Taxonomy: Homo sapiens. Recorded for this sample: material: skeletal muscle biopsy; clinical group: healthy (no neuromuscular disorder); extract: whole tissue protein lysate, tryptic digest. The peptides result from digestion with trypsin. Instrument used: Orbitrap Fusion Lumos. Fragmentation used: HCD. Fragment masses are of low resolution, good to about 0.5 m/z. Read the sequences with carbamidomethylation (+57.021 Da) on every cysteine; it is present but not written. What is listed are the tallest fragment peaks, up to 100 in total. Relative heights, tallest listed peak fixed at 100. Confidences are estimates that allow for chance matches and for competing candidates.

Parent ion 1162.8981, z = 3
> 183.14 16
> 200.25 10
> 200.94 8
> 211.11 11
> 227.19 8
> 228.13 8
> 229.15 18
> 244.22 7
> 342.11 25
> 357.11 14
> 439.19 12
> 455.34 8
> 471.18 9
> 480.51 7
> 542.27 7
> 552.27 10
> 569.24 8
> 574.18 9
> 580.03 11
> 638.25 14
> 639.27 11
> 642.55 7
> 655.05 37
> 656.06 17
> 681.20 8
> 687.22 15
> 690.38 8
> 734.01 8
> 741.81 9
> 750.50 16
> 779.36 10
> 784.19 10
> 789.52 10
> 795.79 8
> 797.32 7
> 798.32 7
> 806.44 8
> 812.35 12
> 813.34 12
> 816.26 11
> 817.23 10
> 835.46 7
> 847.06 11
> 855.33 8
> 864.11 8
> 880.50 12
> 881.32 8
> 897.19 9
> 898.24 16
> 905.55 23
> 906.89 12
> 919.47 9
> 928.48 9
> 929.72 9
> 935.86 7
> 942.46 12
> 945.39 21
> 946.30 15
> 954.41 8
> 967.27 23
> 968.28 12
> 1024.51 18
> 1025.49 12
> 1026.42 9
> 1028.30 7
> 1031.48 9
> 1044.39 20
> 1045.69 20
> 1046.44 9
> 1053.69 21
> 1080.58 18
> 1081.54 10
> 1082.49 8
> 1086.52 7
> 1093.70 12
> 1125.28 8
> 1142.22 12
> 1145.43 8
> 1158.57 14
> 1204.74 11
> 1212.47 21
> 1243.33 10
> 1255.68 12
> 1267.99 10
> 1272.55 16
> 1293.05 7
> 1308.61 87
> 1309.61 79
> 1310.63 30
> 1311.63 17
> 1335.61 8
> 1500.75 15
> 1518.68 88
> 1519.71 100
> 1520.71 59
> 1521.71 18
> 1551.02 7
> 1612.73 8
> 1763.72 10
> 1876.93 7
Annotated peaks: {"y5": 638.25, "y7": 880.50, "y8": 967.27, "y9": 1080.58, "y11": 1308.61, "y11^2+": 655.05, "y13": 1518.68, "b5": 574.18, "b6": 687.22, "b7": 816.26, "b8": 945.39, "b9": 1044.39, "b10": 1158.57, "b10^2+": 580.03, "b13^2+": 750.50, "b14": 1612.73, "b16^2+": 928.48, "y13-18": 1500.75, "b7-18": 798.32, "b16-18^2+": 919.47, "b18-18^2+": 1024.51, "y7 M+1": 881.32, "b8 M+1": 946.30, "y8 M+1": 968.28, "y9 M+1": 1081.54, "y11 M+1": 1309.61, "y13 M+1": 1519.71}
Candidate sequences: {"SNDKELEEVNLNNIQDIPIPMLSELCEAMK": "very strong"}
Formula: C147H244N38O53S3 | Theoretical neutral mass: 3485.6728 Da | Explained intensity: 44% | Cleavages seen: 15 of 29 | Protein match: Tropomodulin-4 (TMOD4, Q9NZQ9) | Protein positions: 192-221 | Taxon: Homo sapiens | Measured neutral mass: 3485.672 Da | Residues the ladder does not order: S1-E5, L11-N13, Q15-D16, P18-I19, P20-M21, E24-L25, C26-K30